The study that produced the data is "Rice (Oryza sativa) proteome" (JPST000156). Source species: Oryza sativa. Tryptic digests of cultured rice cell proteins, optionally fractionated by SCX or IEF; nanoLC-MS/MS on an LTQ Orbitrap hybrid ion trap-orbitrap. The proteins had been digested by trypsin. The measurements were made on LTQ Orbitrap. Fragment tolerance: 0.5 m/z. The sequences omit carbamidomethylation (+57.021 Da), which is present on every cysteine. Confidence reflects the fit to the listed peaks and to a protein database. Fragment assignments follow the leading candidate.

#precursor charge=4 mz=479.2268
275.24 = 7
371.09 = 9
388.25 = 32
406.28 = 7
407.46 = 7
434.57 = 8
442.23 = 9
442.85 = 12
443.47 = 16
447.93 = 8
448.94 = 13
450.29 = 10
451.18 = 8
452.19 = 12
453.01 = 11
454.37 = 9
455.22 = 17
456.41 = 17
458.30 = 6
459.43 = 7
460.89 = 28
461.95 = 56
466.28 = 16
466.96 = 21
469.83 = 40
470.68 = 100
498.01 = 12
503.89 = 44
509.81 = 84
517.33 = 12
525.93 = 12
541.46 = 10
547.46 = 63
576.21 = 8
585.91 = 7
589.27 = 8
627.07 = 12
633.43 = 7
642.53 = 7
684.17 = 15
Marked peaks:
* 509.81 = y14+++ or b13+++
* 547.46 = y15+++
* 461.95 = y9++
* 388.25 = y4+ or b3+
* 684.17 = y13++
* 525.93 = y10++
* 627.07 = y12++
* 517.33 = y5+
* 576.21 = y11++
* 275.24 = b2+
* 633.43 = b11-H2O++
* 642.53 = b11++
Putative peptide: CNICNTTKPGHNEGGVR, probability 99%
Modified residues: only the fixed ones
Formula: C75H124N28O27S2
Theoretical neutral mass: 1912.8632 Da
Precursor error: +7.8 ppm
Share of listed intensity explained: 40%
Bonds covered: 8 of 16
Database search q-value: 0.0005
Observed mass: 1912.878 Da
Order taken from the database: C1-N2, I3-C4, P9-H11, E13-R17